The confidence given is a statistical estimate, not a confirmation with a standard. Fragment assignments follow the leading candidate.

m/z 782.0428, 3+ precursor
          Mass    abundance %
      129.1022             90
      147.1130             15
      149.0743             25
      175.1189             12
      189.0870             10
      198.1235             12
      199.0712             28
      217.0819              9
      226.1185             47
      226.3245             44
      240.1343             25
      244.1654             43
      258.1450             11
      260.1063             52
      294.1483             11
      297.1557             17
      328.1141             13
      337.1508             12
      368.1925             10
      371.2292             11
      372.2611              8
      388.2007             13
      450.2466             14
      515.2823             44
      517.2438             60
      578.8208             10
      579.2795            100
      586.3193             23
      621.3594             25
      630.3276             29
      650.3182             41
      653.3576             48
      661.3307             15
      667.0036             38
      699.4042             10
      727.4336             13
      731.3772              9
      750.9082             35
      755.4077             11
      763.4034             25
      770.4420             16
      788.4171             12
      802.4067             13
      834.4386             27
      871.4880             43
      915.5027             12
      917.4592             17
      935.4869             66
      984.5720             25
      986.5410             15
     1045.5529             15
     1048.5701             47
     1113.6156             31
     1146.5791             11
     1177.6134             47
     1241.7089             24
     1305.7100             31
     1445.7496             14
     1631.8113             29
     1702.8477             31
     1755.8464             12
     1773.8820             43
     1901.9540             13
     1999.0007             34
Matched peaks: y1 147.1130, y2 244.1654, y3 372.2611, y7 788.4171, y8 917.4592, y9 1045.5529, y13 1445.7496, y15 1631.8113, y16 1702.8477, y17 1773.8820, y18 1901.9540, y19 1999.0007, y19+++ 667.0036, b2 217.0819, y1-H2O 129.1022, b2-H2O 199.0712, b3-H2O 328.1141, a2 189.0870, PQA internal 297.1557, PQAA internal 368.1925
Call: ESEPQAAADATEVKESAEEKPK
Confidence: confident, 99%
Alternative assignments: none found
Modifications: none | Molecular formula: C97H158N26O41 | Calculated monoisotopic mass: 2343.1078 Da | Precursor mass error: -0.5 ppm | Explained intensity: 29% | Backbone bonds with an ion: 13 of 21 | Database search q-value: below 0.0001 | From protein: Brain acid soluble protein 1 (Basp1, Q05175) | Protein's organism: Rattus norvegicus | Precursor neutral mass: 2343.107 Da | Order taken from the database: E1-S2, A8-D9, A10-V13, S16-E19
Probably co-isolated: MQKEITALAPSTM[Oxidation]K (2+, m/z 782.91): b2 260.1063, y2 294.1483, b3 388.2007, b4 517.2438, y5 579.2795, b5 630.3276, y6 650.3182, b6 731.3772, y7 763.4034, y8 834.4386, b8 915.5027, y9 935.4869, b9 986.5410, y10 1048.5701, y11 1177.6134, y12 1305.7100

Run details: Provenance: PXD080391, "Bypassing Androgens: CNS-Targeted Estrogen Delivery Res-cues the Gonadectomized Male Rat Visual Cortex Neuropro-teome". The sample under study is from Rattus norvegicus. The study asks how androgen deprivation by orchiectomy changes the visual cortex proteome of male Brown Norway rats. It also tests whether brain-targeted estradiol delivery from DHED prodrug eye drops reverses these changes. The discovery comparison is intact (naive) versus orchiectomized rats, n=5 each; a second set compares orchiectomized rats given DHED or vehicle eye drops for 21 days. Protease used: trypsin. Note that the instrument was Orbitrap Exploris 480.